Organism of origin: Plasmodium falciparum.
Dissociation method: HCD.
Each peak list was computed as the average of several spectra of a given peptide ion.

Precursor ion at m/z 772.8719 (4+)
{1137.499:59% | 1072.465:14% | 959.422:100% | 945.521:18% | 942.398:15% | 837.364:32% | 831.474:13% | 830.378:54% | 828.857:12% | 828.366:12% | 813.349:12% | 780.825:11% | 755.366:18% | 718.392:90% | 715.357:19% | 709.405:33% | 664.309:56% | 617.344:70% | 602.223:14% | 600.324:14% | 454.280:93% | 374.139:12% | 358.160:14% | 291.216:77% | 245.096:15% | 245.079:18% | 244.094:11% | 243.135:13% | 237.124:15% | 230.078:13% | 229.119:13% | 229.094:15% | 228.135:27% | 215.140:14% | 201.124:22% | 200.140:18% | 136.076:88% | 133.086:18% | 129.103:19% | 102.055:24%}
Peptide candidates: {"(itraq4)-LNNNDDEPM(ox)ENNLLEDINITYYK(itraq4)": "90%"}
Matched intensity: 75% | Cleavages seen: 10 of 22 | Stretches of unproven order: L1-N4, P8-I17
What each peak is:
- E immonium, 102.055
- Y immonium, 136.076
- internal NL-CO, 200.140
- internal DI-CO, 201.124
- internal IT, 215.140
- internal NL, 228.135
- internal NN, 229.094
- internal DI, 229.119
- internal ND, 230.078
- internal LE, 243.135
- internal EN, 244.094
- internal DE, 245.079
- internal PM(ox), 245.096
- y1+, 291.216
- internal LED, 358.160
- internal EPM(ox), 374.139
- y2+, 454.280
- b4+, 600.324
- internal PM(ox)ENN, 602.223
- y3+, 617.344
- b5+, 715.357
- y4+, 718.392
- b6-NH3+, 813.349
- b6+, 830.378
- y5+, 831.474
- b7-NH3+, 942.398
- y6+, 945.521
- b7+, 959.422